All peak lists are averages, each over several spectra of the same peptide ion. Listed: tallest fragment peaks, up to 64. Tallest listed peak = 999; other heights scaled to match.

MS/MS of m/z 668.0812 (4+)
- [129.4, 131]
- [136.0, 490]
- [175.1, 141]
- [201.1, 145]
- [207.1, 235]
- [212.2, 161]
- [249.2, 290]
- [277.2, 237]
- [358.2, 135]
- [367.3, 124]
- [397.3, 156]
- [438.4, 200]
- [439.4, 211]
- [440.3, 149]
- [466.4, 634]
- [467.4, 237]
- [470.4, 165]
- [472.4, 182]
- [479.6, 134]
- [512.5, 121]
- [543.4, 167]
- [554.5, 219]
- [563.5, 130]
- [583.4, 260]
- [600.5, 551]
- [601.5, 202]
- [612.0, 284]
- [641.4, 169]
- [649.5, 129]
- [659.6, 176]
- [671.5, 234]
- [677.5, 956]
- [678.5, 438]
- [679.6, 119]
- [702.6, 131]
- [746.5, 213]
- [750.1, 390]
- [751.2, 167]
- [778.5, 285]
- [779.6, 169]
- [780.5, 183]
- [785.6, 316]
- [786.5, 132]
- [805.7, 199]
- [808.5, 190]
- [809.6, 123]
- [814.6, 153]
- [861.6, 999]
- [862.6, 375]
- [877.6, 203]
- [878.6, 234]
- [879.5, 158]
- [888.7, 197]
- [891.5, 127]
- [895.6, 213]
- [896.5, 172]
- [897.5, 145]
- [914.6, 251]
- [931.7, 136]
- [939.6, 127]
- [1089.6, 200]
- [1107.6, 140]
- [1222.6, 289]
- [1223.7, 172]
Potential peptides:
#1 RPIVPNMSFEYIDSEIHEDLHK 0.99
Chemical formula: C119H181N31O37S | Calculated monoisotopic mass: 2668.2955 Da | Intensity explained: 49% | Bond coverage: 15 of 21
Ion assignments:
136.0,imm(Y)
367.3,b3
397.3,y3
438.4,a4
466.4,b4
467.4,b4+i
512.5,y4
554.5,y9²⁺
563.5,b5
612.0,y10²⁺
641.4,y5
649.5,a6
677.5,b6
678.5,b6+i
750.1,y12²⁺
778.5,y6
779.6,y6+i
780.5,a7
805.7,y13-H2O²⁺
808.5,b7
809.6,b7+i
814.6,y13²⁺
877.6,b8-H2O
891.5,y7
895.6,b8
931.7,y15²⁺
1089.6,y9-H2O
1107.6,y9
1222.6,y10
1223.7,y10+i

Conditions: Species of origin: Zea mays. Fragment ions were generated by HCD. MS2 resolution: low (0.5 m/z tolerance).